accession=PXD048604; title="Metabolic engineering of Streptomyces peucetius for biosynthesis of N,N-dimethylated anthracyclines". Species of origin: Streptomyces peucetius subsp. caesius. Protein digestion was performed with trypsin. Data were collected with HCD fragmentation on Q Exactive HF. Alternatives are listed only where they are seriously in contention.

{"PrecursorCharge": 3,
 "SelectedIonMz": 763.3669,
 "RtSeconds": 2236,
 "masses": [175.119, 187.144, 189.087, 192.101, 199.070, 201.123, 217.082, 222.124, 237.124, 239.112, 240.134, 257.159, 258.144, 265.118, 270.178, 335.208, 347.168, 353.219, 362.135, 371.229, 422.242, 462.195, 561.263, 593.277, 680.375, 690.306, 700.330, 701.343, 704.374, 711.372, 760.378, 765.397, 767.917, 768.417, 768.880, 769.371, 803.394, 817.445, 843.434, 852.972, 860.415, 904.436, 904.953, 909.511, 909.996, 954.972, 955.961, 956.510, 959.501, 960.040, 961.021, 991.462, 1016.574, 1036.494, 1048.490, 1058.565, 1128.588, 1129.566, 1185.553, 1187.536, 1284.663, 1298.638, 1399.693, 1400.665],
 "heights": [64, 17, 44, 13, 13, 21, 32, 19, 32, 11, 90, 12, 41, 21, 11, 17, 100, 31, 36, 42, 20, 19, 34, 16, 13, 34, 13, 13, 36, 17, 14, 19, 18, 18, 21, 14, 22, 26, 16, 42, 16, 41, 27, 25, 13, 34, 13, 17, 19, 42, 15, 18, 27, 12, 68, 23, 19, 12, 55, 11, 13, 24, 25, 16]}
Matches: {"DTYTGTLHTLHGSTIEVDGDR": 0.99}
PTMs: none; Molecular formula: C96H150N28O37; Calculated monoisotopic mass: 2287.0717 Da; Explained intensity: 48%; Cleavages seen: 15 of 20; Precursor neutral mass: 2287.079 Da; Order not shown by the fragments: D1-T2, T4-L7, G19-D20
Fragment annotation:
347.168	y3
1048.490	y10
175.119	y1
1185.553	y11
189.087	a2
904.436	y8
362.135	b3-H2O
954.972	y18++
690.306	y6
561.263	y5
237.124	internal TY-CO
217.082	b2
904.953	b17-H2O++
1399.693	y13
1298.638	y12
803.394	y7
265.118	internal TY
768.880	y14++
462.195	y4
991.462	y9
593.277	y11++
199.070	b2-H2O
1036.494	y19++
239.112	internal HT